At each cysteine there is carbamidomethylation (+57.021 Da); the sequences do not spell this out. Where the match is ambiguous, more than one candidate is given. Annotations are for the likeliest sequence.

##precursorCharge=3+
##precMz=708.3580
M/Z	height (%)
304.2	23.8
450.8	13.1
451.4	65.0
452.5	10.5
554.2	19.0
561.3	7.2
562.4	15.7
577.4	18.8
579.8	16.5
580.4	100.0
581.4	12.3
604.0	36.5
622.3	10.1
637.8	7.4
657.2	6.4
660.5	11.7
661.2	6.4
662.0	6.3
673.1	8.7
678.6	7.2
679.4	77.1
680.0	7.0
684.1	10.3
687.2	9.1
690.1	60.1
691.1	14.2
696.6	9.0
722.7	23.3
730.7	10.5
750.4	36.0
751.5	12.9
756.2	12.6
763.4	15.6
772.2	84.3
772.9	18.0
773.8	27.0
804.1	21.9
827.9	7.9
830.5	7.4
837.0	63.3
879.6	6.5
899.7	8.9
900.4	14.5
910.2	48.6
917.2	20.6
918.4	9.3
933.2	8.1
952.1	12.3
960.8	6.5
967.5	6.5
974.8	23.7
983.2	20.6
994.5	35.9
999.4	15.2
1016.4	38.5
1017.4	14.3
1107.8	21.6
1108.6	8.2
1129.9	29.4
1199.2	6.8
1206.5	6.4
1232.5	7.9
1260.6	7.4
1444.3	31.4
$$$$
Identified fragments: y2 = 304.2 | y3 = 451.4 | y3 13C = 452.5 | y9(2+) = 554.2 | b5 = 577.4 | y4 = 580.4 | y4 13C = 581.4 | y10(2+) = 604.0 | y11(2+) = 660.5 | b12-H2O(2+) = 678.6 | y5 = 679.4 | b13(2+) = 722.7 | y6 = 750.4 | y6 13C = 751.5 | b14-H2O(2+) = 763.4 | b14(2+) = 772.2 | y13(2+) = 773.8 | b15-H2O(2+) = 827.9 | y14(2+) = 830.5 | b15(2+) = 837.0 | y7 = 879.6 | b16(2+) = 910.2 | y16(2+) = 952.1 | y8 = 994.5 | b9 = 1016.4 | b9 13C = 1017.4 | y9 = 1107.8 | y9 13C = 1108.6 | b10 = 1129.9 | y10 = 1206.5
Best candidate: GYDQLLNLVLDEAVEFER
Posterior probability: 99%
Lower-ranked matches: none
Modifications: none; Precursor error: -2.9 ppm; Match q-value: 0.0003; Measured neutral mass: 2122.052 Da; Residues whose order the peaks leave open: G1-Y2, D3-Q4, L6-N7, E17-R18

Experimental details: Organism: Oryza sativa. Sample conditions: material: undifferentiated cultured cells; extract: tryptic digest; fraction: IEF fraction 1. Protease: trypsin. MS/MS acquired on LTQ Orbitrap. MS2 resolution: low (0.5 m/z tolerance).